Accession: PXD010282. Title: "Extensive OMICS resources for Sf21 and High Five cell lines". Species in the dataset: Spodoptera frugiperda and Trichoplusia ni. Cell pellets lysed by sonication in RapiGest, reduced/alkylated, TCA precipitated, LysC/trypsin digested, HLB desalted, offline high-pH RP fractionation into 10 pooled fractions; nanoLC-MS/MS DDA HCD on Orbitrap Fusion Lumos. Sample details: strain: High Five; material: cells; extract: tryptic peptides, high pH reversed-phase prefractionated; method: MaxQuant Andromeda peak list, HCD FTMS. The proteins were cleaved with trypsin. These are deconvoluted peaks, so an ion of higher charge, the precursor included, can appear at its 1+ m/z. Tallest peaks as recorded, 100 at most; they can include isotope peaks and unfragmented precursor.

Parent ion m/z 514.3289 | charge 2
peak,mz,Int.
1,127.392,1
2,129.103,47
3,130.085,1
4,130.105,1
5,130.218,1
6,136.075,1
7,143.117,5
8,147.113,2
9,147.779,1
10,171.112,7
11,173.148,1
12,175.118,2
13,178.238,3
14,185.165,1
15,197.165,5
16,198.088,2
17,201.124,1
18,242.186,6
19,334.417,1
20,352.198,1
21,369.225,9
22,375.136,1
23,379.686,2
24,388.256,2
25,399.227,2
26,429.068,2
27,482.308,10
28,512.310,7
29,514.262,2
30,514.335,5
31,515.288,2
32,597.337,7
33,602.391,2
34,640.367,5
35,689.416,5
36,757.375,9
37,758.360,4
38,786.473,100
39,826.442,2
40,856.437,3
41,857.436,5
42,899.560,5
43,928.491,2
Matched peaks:
y1 +K 147.113
y3 +LQ 388.256
y5 +TL 602.391
y6 +S 689.416
y7 +P 786.473
y8 +I 899.560
b2 +KI 242.186
y1-H2O 129.103
y1-NH3 130.085
internal-IPST 399.227
internal-PSTLL 512.310
internal-PSTLLQ 640.367
y1-H2O iso1 130.105
Possible identities:
1) KIPSTLLQK, 0.99
Modified residues: none
Elemental formula: C47H86N12O13
Calculated mass: 1026.6437 Da
Mass error: -0.5 ppm
Share of listed intensity explained: 65%
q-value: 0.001
Organism: Trichoplusia ni
Neutral mass: 1026.643 Da
Order not fixed by the main ion series: T5-L6, L7-Q8